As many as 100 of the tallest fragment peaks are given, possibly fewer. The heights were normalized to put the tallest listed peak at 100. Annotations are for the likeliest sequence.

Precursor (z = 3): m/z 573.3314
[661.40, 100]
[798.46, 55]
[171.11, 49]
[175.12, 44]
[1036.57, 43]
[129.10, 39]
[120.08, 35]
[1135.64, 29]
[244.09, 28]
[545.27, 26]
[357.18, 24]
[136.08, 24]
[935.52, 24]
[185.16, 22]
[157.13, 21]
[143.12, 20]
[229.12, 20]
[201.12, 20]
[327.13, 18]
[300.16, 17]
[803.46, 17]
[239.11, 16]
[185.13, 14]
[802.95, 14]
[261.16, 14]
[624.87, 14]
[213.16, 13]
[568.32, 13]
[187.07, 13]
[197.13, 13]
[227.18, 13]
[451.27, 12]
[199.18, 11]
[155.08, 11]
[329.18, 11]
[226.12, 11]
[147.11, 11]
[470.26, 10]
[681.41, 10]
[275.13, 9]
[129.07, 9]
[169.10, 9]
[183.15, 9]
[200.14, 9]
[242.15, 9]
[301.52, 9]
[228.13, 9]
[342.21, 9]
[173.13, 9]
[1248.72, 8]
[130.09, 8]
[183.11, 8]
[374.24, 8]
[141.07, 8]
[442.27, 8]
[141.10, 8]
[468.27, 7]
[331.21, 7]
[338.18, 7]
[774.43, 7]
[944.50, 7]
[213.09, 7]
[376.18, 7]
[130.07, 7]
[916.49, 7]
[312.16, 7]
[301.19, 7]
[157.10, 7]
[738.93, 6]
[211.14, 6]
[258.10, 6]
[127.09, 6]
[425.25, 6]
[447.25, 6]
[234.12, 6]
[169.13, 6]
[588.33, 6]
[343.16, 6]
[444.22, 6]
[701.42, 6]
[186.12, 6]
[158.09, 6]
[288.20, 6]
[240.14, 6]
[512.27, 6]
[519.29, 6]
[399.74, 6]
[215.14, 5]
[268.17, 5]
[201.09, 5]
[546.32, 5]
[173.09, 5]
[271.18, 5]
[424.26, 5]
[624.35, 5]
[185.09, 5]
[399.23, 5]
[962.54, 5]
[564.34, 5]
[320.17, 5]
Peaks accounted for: 175.12 y1 | 288.20 y2 | 451.27 y3 | 564.34 y4 | 661.40 y5 | 331.21 y5++ | 798.46 y6 | 399.74 y6++ | 935.52 y7 | 468.27 y7++ | 1036.57 y8 | 1135.64 y9 | 568.32 y9++ | 1248.72 y10 | 624.87 y10++ | 681.41 y11++ | 738.93 y12++ | 774.43 y13++ | 802.95 y14++ | 171.11 b2 | 242.15 b3 | 357.18 b4 | 470.26 b5 | 158.09 y1-NH3 | 271.18 y2-NH3 | 143.12 a2 | 329.18 a4 | 442.27 a5 | 129.07 int(GA) | 173.13 int(VT-CO) | 183.11 int(VT-H2O) | 183.15 int(PL-CO) | 185.16 int(LV-CO) | 187.07 int(AD) | 199.18 int(LL-CO) | 201.12 int(VT) | 211.14 int(PL) | 213.16 int(LV) | 227.18 int(LL) | 229.12 int(DL) | 239.11 int(TH) | 244.09 int(GAD) | 275.13 int(HH) | 300.16 int(ADL) | 320.17 int(VTH-H2O) | 338.18 int(VTH) | 342.21 int(DLL) | 376.18 int(THH) | 136.08 imm. Y
First choice: LGADLLVTHHPLYLR (0.99)
Mods: none | Mass error: +2.8 ppm | Explained intensity: 63% | From protein: GTP cyclohydrolase 1 type 2 homolog (OGH68_10125, A0ABY6I497) | Observed mass: 1716.972 Da

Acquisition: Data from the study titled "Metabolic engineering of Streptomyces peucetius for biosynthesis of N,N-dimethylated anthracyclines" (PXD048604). Species sampled: Streptomyces peucetius subsp. caesius. Cleaved with trypsin. Spectra were recorded on Q Exactive HF using HCD fragmentation.